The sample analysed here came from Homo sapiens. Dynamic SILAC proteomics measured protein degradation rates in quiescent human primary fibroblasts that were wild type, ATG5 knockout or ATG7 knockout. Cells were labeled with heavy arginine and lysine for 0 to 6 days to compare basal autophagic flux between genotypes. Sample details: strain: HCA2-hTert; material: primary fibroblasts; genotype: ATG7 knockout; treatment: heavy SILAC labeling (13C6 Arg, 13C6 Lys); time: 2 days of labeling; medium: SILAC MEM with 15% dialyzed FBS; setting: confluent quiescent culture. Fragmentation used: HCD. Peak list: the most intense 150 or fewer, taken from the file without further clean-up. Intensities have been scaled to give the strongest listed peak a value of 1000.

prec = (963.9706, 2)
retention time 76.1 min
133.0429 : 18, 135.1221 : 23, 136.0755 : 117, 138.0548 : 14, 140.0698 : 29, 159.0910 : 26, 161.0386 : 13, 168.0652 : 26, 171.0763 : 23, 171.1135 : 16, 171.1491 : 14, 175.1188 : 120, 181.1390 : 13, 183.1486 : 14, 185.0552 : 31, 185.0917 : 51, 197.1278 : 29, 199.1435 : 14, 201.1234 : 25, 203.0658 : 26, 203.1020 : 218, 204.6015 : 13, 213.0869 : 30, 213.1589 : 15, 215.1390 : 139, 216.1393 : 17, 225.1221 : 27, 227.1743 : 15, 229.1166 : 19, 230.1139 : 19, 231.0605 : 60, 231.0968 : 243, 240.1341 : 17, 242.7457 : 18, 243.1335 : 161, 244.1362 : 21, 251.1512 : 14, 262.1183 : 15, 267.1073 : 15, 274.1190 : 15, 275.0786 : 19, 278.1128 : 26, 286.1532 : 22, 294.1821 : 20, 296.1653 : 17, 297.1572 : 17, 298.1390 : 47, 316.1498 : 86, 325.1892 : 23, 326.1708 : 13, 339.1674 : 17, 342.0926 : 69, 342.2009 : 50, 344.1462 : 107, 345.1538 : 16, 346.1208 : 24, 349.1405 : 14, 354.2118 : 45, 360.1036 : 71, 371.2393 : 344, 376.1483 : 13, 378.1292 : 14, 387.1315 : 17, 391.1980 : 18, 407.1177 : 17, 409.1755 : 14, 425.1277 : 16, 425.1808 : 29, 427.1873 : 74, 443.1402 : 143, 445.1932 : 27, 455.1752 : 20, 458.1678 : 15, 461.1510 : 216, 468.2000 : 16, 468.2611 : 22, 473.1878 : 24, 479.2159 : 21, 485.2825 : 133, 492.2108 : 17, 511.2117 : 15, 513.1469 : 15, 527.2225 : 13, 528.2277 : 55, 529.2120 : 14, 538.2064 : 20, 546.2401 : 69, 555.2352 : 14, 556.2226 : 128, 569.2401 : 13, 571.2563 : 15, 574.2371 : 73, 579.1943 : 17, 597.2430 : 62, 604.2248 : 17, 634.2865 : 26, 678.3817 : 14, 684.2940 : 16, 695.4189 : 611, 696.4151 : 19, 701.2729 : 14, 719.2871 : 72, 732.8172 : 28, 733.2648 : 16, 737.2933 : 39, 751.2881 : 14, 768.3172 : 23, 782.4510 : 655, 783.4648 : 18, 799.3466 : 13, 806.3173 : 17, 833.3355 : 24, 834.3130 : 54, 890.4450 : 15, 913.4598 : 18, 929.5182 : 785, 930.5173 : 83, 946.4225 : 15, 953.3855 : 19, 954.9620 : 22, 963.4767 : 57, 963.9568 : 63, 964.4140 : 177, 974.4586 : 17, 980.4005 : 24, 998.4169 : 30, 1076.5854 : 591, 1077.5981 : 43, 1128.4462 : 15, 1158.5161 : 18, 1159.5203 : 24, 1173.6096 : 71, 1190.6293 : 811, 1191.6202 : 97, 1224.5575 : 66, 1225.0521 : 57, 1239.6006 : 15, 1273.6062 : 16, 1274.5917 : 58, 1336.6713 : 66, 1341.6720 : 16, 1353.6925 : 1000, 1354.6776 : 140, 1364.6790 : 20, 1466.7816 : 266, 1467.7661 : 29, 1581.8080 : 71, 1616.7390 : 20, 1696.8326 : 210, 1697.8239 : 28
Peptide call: TEN[Deamidated]DIYNFFSPLNPVR
Confidence in the match: very strong, 99%
Also possible: nothing close
Monoisotopic mass: 1925.9159 Da
Explained intensity: 74%
Order not shown by the fragments: T1-E2, P11-L12, P14-V15
Marked peaks: 175.1188 y1, 371.2393 y3, 485.2825 y4, 695.4189 y6, 782.4510 y7, 929.5182 y8, 1076.5854 y9, 1190.6293 y10, 1353.6925 y11, 1466.7816 y12, 1581.8080 y13, 1696.8326 y14, 231.0968 b2, 346.1208 b3, 461.1510 b4, 574.2371 b5, 737.2933 b6, 998.4169 b8, 354.2118 y3-NH3, 468.2611 y4-NH3, 1173.6096 y10-NH3, 1336.6713 y11-NH3, 213.0869 b2-H2O, 443.1402 b4-H2O, 556.2226 b5-H2O, 719.2871 b6-H2O, 833.3355 b7-H2O, 834.3130 b7-NH3, 980.4005 b8-H2O, 1128.4462 b9-NH3, 203.1020 a2, 546.2401 a5, 954.9620 parent-H2O^2+, 185.0917 int. SP, 197.1278 int. PV, 201.1234 int. DI-CO, 203.0658 int. N[Deamidated]D-CO, 229.1166 int. DI, 231.0605 int. N[Deamidated]D, 262.1183 int. NF, 278.1128 int. YN, 325.1892 int. PLN, 342.0926 int. EN[Deamidated]D-H2O, 344.1462 int. N[Deamidated]DI, 360.1036 int. EN[Deamidated]D, 391.1980 int. IYN, 425.1808 int. YNF, 473.1878 int. EN[Deamidated]DI, 136.0755 immonium Y, 930.5173 y8 13C, 1077.5981 y9 13C, 1697.8239 y14 13C